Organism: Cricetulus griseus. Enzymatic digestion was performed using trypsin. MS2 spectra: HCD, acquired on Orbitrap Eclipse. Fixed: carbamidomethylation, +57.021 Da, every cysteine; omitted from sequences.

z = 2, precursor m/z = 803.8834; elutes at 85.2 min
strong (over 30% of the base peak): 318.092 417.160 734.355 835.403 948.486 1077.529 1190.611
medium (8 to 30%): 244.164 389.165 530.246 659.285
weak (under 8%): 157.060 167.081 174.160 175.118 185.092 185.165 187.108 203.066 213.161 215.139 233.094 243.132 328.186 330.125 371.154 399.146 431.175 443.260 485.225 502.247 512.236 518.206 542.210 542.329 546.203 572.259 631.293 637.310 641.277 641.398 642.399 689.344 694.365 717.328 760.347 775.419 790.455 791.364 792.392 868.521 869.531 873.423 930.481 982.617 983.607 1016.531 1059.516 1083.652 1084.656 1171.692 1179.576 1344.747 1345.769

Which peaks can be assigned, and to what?
175.118  y1 +R
734.355  y6
835.403  y7 +T
948.486  y8 +L
1077.529  y9 +E
1190.611  y10 +I
203.066  b2 +SD
318.092  b3 +D
417.160  b4 +V
530.246  b5 +I
659.285  b6 +E
873.423  b8 +LT
717.328  y6-NH3
930.481  y8-H2O
1059.516  y9-H2O
399.146  b4-H2O
512.236  b5-H2O
641.277  b6-H2O
389.165  a4
502.247  a5
631.293  a6
167.081  internal PS-H2O
185.092  internal PS
185.165  internal VI-CO
213.161  internal VI
215.139  internal LT
243.132  internal IE
328.186  internal DVI

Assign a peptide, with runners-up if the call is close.
SDDVIELTPSNFNR - 99%

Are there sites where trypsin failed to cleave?
Zero missed sites.

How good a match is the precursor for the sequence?
The theoretical m/z is 803.8890, which gives an error of -7.0 ppm.

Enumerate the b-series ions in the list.
b2, b3, b4, b5, b6 and b8.

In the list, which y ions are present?
y1, y6, y7, y8, y9 and y10.